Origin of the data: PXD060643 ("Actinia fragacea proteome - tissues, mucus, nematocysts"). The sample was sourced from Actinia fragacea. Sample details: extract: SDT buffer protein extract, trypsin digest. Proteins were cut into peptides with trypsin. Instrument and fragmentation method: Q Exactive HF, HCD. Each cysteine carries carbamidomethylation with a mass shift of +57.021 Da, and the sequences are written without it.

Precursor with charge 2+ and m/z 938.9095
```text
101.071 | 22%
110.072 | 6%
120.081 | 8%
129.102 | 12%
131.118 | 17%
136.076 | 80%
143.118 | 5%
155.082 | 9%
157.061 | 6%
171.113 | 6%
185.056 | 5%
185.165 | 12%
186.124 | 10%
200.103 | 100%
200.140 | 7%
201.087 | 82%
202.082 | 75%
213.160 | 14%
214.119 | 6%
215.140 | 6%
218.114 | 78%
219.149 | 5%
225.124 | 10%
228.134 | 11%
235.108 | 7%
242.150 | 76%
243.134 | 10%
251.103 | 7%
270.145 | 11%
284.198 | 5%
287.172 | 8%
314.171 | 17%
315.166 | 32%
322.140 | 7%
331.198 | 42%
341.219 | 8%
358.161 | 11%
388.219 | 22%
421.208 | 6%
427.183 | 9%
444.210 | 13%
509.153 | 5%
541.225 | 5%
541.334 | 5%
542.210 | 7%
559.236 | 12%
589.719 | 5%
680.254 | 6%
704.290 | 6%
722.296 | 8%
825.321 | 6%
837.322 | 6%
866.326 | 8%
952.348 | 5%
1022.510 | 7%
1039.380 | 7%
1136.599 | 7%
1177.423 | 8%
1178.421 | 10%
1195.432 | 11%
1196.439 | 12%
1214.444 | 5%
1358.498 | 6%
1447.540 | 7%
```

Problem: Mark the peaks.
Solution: 218.114 y_2 +QA | 331.198 y_3 +L | 202.082 b_2 +SN | 315.166 b_3 +I | 444.210 b_4 +E | 559.236 b_5 +D | 722.296 b_6 +Y | 837.322 b_7 +D | 952.348 b_8 +D | 1039.380 b_9 +S | 1447.540 b_13 | 200.103 y_2-H2O | 201.087 y_2-NH3 | 314.171 y_3-NH3 | 185.056 b_2-NH3 | 427.183 b_4-NH3 | 541.225 b_5-H2O | 542.210 b_5-NH3 | 704.290 b_6-H2O | 1195.432 b_11-H2O | 1358.498 b_12-H2O | 287.172 a_3 | 143.118 AV-CO internal | 171.113 AV internal | 185.165 VL-CO internal | 200.140 NI-CO internal | 213.160 VL internal | 215.140 IE-CO internal | 225.124 IE-H2O internal | 228.134 NI internal | 235.108 YA internal | 242.150 LQ internal | 243.134 IE internal | 251.103 SY internal | 284.198 AVL internal | 322.140 SYA internal | 341.219 VLQ internal | 358.161 IED internal | 421.208 SYAV internal | 509.153 DYDD internal | 101.071 imm. Q | 136.076 imm. Y | 1196.439 b_11-H2O isotope

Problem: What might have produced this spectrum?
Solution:
1. SNIEDYDDSSSYAVLQA (secure, 99%)

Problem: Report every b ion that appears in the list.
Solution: b2, b3, b4, b5, b6, b7, b8, b9 and b13.